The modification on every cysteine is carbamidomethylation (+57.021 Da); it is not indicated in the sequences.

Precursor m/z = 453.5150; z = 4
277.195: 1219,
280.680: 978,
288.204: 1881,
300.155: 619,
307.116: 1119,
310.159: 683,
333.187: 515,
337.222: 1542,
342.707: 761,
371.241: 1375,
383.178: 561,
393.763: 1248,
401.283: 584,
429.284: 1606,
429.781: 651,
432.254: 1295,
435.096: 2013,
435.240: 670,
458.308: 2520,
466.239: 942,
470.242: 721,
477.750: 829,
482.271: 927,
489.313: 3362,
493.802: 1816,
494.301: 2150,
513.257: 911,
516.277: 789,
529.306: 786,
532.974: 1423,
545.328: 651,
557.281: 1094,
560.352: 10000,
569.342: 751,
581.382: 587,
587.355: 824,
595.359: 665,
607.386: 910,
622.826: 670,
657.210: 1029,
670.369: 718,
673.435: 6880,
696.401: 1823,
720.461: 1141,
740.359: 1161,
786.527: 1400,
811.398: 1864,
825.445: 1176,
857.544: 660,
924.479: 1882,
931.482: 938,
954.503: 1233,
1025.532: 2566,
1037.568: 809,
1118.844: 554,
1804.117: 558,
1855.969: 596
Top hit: TLRPLDEEAILASVRK 0.99
Modifications: none
Chemical formula: C79H139N23O25
Cleavages seen: 10 of 15
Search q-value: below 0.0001
Observed mass: 1810.031 Da
Order not fixed by the main ion series: T1-L2, P4-L5, S13-K16
Fragment matches:
y5++ 280.68
y6++ 337.22
b3+ 371.24
y7++ 393.76
y8++ 429.28
b8++ 477.75
internal RPLD 482.27
y4+ 489.31
y9++ 493.80
y9++ iso1 494.30
b9++ 513.26
y14+++ 532.97
y5+ 560.35
b5+ 581.38
y6+ 673.44
b6+ 696.40
y7+ 786.53
b7+ 825.45
y8+ 857.54
b8+ 954.50
b9+ 1025.53

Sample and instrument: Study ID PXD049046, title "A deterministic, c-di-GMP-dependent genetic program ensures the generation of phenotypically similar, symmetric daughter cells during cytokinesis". organism=Myxococcus xanthus. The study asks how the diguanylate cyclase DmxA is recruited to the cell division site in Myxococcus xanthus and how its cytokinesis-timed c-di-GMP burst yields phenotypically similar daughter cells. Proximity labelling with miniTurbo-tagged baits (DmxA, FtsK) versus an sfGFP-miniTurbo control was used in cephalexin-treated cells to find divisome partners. Recorded for this sample: material: cells; treatment: biotin 100 µM and cephalexin 35 µg/ml; time: 4 h; medium: 1% CTT liquid medium; extract: streptavidin enrichment of biotinylated proteins, on-bead tryptic digest. The enzyme used for digestion was trypsin. Instrument = Orbitrap Exploris 480; fragmentation = HCD.